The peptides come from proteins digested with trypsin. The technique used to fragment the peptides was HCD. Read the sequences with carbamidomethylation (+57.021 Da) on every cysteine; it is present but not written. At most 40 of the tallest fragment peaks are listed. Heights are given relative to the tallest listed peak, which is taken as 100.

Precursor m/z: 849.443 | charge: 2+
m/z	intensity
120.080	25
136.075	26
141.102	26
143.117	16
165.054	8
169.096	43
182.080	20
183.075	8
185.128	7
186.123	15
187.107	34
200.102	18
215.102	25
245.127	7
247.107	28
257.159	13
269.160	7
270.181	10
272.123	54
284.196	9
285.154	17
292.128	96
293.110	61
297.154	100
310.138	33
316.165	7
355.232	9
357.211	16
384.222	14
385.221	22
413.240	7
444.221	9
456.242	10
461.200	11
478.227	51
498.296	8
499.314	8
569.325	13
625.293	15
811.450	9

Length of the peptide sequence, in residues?
It contains 15 residues.

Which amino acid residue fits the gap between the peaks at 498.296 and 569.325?
Difference 71.029, in line with alanine (A) (residue mass 71.037).

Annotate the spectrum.
y1 at 182.08, y2 at 310.14, y4 at 478.23, y5 at 625.29, b2 at 215.10, b3 at 272.12, b5 at 498.30, b6 at 569.33, b8 at 811.45, y2-18 at 292.13, y2-17 at 293.11, y4-17 at 461.20, a2 at 187.11, int PA-28 at 141.10, int PA at 169.10, int LA at 185.13, int AQ at 200.10, int FP at 245.13, int VGI at 270.18, int GIL at 284.20, int PAQ at 297.15, int FPA at 316.17, int GILA at 355.23, int ALEV at 413.24, int FPAQ at 444.22, imm F at 120.08, imm Y at 136.08

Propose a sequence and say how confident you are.
DVGILALEVYFPAQY
Est. probability: 99%

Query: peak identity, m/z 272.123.
For m/z 272.123, the assignment is b3: the first 3 residues (DVG), charge 1+.

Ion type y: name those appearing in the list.
y1, y2, y4 and y5.

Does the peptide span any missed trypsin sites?
No missed sites.